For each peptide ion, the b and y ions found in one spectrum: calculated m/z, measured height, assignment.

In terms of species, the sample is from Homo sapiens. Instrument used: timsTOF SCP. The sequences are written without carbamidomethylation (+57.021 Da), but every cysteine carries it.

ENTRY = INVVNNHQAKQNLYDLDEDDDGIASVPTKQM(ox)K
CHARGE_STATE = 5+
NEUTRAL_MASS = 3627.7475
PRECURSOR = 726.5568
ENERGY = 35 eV
# MZ  norm. int.  Annotation
228.134  287  b2
327.203  626  b3
374.705  520  y6++
422.207  313  y3
467.755  147  y8++
503.273  207  y9++
550.302  427  y4
588.326  1000  y11++
623.836  480  b11++
651.349  247  y5
680.858  320  b12++
703.353  247  y13++
748.402  727  y6
791.416  413  b7
818.931  487  b14++
825.388  413  y15++
847.471  407  y7
876.445  440  b15++
882.901  453  y16++
919.474  133  b8
934.503  260  y8
1005.540  367  y9

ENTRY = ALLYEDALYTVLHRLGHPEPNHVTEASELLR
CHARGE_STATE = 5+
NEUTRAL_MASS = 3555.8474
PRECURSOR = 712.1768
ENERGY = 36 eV
# MZ  norm. int.  Annotation
298.213  186  b3
401.287  536  y3
459.748  536  y8++
509.282  1000  y9++
617.362  649  y5
634.833  577  y11++
796.407  557  y14++
817.441  309  y7
864.937  443  y15++
918.489  516  y8
1017.557  577  y9
1096.579  485  b19++
1153.112  474  y20++

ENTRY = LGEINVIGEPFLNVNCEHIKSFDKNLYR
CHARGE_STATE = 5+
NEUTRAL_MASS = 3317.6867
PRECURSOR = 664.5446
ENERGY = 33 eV
# MZ  norm. int.  Annotation
300.155  887  b3
338.182  340  y2
347.206  546  y5++
404.719  701  y6++
451.266  93  y3
478.253  1000  y7++
527.282  876  b5
565.309  794  y4
585.817  722  y9++
626.351  680  b6
642.359  711  y10++
693.404  227  y5
710.888  711  y11++
739.435  464  b7
775.410  103  y12++
796.456  268  b8
808.431  320  y6
912.446  443  y14++
925.499  536  b9
955.500  516  y7
1019.002  289  y16++
1042.532  464  y8
1170.627  217  y9

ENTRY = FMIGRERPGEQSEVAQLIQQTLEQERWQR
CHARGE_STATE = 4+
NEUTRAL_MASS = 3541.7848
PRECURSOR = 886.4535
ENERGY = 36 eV
# MZ  norm. int.  Annotation
279.116  646  b2
323.183  927  y4++
387.704  646  y5++
451.733  582  y6++
489.257  209  y3
572.797  509  y8++
587.295  1000  b10++
605.323  555  b5
687.350  609  y10++
694.841  682  b12++
734.365  709  b6
751.379  909  y11++
808.896  563  b14++
844.415  627  b15++
964.986  609  b17++
1013.545  373  y16++
1121.582  446  y18++
1245.633  173  y9

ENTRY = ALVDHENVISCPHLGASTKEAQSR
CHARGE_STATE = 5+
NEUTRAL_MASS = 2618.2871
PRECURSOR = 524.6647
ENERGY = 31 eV
# MZ  norm. int.  Annotation
359.696  428  y6++
390.210  1000  y3
410.220  535  y7++
461.247  579  y4
590.289  390  y5
691.363  459  y13++
718.384  346  y6
779.368  346  b7
819.432  251  y7
1034.522  63  y10

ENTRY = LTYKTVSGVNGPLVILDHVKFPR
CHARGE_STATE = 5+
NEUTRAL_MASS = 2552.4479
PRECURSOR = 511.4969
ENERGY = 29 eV
# MZ  norm. int.  Annotation
215.139  656  b2
272.172  595  y2
392.235  527  y6++
419.240  359  y3
506.297  366  b4
547.335  557  y4
560.803  718  b11++
562.832  1000  y9++
607.345  374  b5
612.367  573  y10++
706.413  641  b6
715.406  473  b14++
783.462  84  y6
850.467  198  b8

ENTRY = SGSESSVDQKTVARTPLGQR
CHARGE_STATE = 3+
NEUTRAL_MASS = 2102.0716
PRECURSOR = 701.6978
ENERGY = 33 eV
# MZ  norm. int.  Annotation
232.093  538  b3
360.199  625  y3
361.135  674  b4
448.167  71  b5
473.283  326  y4
549.823  418  y10++
570.336  174  y5
613.870  592  y11++
634.268  217  b7
671.383  342  y6
677.899  207  y12++
735.413  375  y13++
784.947  745  y14++
828.463  239  y15++
871.979  1000  y16++
936.500  321  y17++
980.016  424  y18++

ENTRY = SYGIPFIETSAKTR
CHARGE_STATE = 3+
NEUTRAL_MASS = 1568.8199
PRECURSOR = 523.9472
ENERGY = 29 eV
# MZ  norm. int.  Annotation
308.124  317  b3
562.331  282  y5
575.317  1000  y10++
663.378  718  y6
792.421  268  y7
905.505  289  y8

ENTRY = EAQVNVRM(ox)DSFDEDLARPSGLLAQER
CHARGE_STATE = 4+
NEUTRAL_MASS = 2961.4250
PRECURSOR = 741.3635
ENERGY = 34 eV
# MZ  norm. int.  Annotation
201.087  320  b2
329.146  540  b3
399.217  287  b7++
428.214  360  b4
432.220  960  y3
472.735  373  b8++
485.769  427  y9++
503.257  333  y4
530.248  353  b9++
542.257  253  b5
563.820  327  y10++
599.339  573  y11++
616.341  407  y5
641.325  233  b6
647.298  520  b11++
655.881  940  y12++
713.394  387  y13++
729.425  153  y6
769.333  640  b13++
777.915  880  y14++
786.447  120  y7
797.426  180  b7
835.429  1000  y15++
873.479  153  y8
883.388  187  b15++
908.963  340  y16++
944.462  167  b8
952.479  473  y17++
970.532  827  y9
1009.993  393  y18++

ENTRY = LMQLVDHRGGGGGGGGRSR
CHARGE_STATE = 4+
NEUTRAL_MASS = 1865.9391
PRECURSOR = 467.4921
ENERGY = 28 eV
# MZ  norm. int.  Annotation
262.151  571  y2
266.651  208  y5++
373.190  675  b3
380.694  403  y9++
409.205  630  y10++
437.716  1000  y11++
475.274  123  y4
486.274  149  b4
497.269  403  b8++
532.295  312  y5
554.290  331  b10++
584.296  747  y13++
585.343  286  b5
589.316  370  y6
641.809  396  y14++
646.338  396  y7
691.343  305  y15++
703.359  325  y8
725.354  240  b16++
747.885  396  y16++
803.405  526  b17++
817.402  331  y10
837.429  214  b7
874.424  162  y11